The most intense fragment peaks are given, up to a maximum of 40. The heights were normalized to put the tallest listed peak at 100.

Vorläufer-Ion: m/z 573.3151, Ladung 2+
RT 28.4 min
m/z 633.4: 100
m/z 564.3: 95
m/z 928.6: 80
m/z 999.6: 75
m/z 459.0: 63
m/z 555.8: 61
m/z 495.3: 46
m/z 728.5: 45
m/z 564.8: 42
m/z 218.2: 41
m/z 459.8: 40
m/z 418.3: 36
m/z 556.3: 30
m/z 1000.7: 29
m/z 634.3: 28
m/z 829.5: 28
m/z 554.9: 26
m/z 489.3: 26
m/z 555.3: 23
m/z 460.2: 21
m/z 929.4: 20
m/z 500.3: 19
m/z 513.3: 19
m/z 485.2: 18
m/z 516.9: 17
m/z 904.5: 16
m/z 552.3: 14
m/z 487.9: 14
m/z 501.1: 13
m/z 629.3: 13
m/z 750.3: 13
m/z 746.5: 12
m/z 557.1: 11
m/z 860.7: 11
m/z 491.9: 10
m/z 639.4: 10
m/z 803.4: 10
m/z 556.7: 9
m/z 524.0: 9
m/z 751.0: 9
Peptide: LKQDGSVTVAQ
Confidence: confident, 99%
Other contenders: none close
PTMs: none
Molecular formula: C48H84N14O18
Cleavages seen: 8 of 10
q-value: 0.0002
Measured neutral mass: 1144.616 Da
Peak annotations:
| m/z | ion |
|---|---|
| 218.2 | y2+ |
| 418.3 | y4+ |
| 904.5 | y9+ |
| 516.9 | y10++ |
| 485.2 | b4+ |
| 629.3 | b6+ |
| 728.5 | b7+ |
| 829.5 | b8+ |
| 928.6 | b9+ |
| 999.6 | b10+ |
| 500.3 | y5-NH3+ or b10++ |
| 564.3 | parent-H2O++ |
| 929.4 | b9+ isotope |
| 1000.7 | b10+ isotope |

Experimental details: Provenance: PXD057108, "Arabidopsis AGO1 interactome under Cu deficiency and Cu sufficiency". In terms of species, the sample is from Arabidopsis thaliana. Sample details: strain: Col-0; material: seedlings; time: 12 days growth; extract: Strep-Tactin affinity purification of TST-AGO1 complexes. Enzyme: trypsin. Instrument: Orbitrap Fusion (fragmentation by CID). Fragment masses are of low resolution, good to about 0.5 m/z.